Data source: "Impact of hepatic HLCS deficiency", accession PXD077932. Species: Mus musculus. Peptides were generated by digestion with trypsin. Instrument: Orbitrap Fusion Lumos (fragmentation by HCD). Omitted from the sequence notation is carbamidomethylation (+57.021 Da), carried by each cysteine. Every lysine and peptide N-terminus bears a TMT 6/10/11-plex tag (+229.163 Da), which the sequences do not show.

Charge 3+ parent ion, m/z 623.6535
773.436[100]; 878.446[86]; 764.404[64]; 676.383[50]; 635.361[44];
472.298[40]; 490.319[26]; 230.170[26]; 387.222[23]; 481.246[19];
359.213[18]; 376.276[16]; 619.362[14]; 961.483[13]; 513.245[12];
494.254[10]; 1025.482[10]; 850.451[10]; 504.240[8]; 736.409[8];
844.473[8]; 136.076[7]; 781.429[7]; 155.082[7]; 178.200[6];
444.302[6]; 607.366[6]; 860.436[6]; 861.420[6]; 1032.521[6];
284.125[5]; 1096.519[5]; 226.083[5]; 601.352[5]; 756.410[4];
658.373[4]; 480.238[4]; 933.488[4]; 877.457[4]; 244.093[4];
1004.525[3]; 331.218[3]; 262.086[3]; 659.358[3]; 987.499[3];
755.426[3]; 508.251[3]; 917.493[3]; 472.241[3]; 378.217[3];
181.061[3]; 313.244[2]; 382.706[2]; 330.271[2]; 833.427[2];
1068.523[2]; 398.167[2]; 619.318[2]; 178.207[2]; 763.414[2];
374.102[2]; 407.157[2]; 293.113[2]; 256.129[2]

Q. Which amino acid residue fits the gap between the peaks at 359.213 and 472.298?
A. Gap of 113.085 observed, consistent with residue mass 113.084 for leucine or isoleucine (L/I).

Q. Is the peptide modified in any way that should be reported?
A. Yes. Modification(s): oxidation on M6.

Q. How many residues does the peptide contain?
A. 12 residues.

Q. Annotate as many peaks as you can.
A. 773.436 y5, 878.446 b5, 764.404 b4, 676.383 y4, 635.361 b3, 472.298 b2, 490.319 y2, 230.170 whole tag, 387.222 y5^2+, 359.213 b1, 376.276 y1, 619.362 y3, 961.483 b6-CH4SO, 1025.482 b6, 850.451 a5, 736.409 a4, 844.473 y6, 136.076 Y immonium, 155.082 internal PG, 444.302 a2, 607.366 a3, 860.436 b5-H2O, 861.420 b5-NH3, 1032.521 b7-CH4SO, 284.125 internal PGE, 1096.519 b7, 226.083 internal EN-H2O, 601.352 y3-H2O, 756.410 y5-NH3, 658.373 y4-H2O, 244.093 internal EN, 331.218 a1, 262.086 internal NM(ox), 659.358 y4-NH3, 755.426 y5-H2O, 378.217 y5-H2O^2+, 1068.523 a7, 398.167 internal PGEN, 407.157 internal YEN, 293.113 internal YE

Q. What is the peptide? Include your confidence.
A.
1. EIYENM(ox)APGENK, 0.99